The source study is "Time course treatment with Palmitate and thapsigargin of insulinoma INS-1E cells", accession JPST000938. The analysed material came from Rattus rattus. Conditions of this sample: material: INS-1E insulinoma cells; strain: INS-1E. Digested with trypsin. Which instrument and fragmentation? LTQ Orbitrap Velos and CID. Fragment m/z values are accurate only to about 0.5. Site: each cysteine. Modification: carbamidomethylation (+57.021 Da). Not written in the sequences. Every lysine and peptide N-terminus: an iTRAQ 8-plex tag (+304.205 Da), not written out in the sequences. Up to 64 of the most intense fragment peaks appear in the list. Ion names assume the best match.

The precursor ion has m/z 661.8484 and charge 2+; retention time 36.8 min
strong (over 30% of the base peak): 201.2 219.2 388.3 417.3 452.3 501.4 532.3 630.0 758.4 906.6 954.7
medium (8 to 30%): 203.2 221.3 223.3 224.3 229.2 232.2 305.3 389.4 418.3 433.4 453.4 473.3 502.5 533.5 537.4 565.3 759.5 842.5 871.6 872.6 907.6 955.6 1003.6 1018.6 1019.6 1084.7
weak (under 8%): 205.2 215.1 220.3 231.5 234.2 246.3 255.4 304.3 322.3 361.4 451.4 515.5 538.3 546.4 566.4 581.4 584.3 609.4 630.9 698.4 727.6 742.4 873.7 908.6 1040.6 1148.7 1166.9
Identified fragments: y2 304.3 | y3 417.3 | y4 532.3 | y6 758.4 | y7 871.6 | b1 452.3 | b2 565.3 | b5 906.6 | b6 1019.6 | b7 1148.7 | a2 537.4 | y3 iso1 418.3 | b1 iso1 453.4 | b2 iso1 566.4 | y6 iso1 759.5 | y7 iso1 872.6 | b5 iso1 907.6
Ranked matches: {"M(ox)IPEDLER": "99%"}
Molecular formula: C49[13C]7H95N14[15N]O19S | Monoisotopic mass: 1321.6855 Da | Precursor error: -2.4 ppm | Bond coverage: 6 of 7 | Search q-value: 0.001 | Source protein: Cysteine sulfinic acid decarboxylase (Csad, Q64611) | Protein positions: 219-226 | Neutral mass: 1321.682 Da | Stretches of unproven order: P3-E4